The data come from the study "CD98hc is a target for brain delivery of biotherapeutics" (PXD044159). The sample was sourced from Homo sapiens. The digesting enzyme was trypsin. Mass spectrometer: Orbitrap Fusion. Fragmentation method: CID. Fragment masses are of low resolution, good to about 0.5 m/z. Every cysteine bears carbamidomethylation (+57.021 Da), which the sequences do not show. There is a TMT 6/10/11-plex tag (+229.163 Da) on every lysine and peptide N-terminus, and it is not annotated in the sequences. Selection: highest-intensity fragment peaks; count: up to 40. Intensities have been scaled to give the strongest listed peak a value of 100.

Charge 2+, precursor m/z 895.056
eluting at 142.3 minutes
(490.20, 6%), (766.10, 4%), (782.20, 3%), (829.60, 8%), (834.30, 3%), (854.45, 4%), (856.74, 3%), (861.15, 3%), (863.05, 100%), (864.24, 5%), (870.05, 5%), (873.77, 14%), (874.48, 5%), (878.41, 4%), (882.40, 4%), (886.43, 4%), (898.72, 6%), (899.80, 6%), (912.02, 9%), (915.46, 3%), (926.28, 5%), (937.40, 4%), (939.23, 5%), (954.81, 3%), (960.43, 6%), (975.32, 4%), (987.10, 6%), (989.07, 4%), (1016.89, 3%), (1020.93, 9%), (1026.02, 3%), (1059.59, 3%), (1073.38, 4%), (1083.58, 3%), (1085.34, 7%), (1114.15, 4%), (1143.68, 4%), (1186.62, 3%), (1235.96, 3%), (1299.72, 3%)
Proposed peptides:
1. AVM(+15.99)VSNILLINK - 90%
Modifications: oxidation on M3
Molecular formula: C75[13C]8H147N17[15N]2O21S
Calculated monoisotopic mass: 1788.0949 Da
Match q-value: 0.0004
Observed mass: 1788.097 Da
Fragment ions:
y2	490.20
y5	829.60
y8	1143.68
b7	960.43
b9	1186.62
b10	1299.72